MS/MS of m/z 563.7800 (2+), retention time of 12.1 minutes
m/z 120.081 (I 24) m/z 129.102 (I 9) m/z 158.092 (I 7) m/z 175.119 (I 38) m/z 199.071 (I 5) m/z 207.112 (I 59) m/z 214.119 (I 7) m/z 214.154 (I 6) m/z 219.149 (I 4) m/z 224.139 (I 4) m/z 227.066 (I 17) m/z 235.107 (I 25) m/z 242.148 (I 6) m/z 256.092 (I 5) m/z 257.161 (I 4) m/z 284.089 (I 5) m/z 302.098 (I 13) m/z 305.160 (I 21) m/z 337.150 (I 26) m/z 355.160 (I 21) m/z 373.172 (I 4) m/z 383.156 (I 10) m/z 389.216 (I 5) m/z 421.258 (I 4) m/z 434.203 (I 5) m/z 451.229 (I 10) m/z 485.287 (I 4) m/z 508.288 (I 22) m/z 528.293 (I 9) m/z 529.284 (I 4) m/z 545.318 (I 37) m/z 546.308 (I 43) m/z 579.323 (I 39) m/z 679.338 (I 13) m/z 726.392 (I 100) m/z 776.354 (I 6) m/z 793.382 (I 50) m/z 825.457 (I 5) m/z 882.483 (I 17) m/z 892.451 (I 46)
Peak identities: 175.119 y1 +R, 421.258 y3 +FV, 508.288 y4 +S, 579.323 y5 +A, 726.392 y6 +F, 825.457 y7 +V, 882.483 y8 +G, 302.098 b3 +EDG, 158.092 y1-NH3, 257.161 y2-NH3, 227.066 b2-H2O, 284.089 b3-H2O, 383.156 b4-H2O, 207.112 internal-SF-CO, 235.107 internal-SF, 120.081 imm F
Candidates:
1. EDGVFASFVR, 99%
Monoisotopic mass: 1125.5455 Da
Precursor mass error: -0.0 ppm
Matched intensity: 53%
Bond coverage: 7 of 9
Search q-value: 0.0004
Observed mass: 1125.545 Da

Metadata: The peptides result from digestion with trypsin. The mass spectrometer was Orbitrap Fusion Lumos.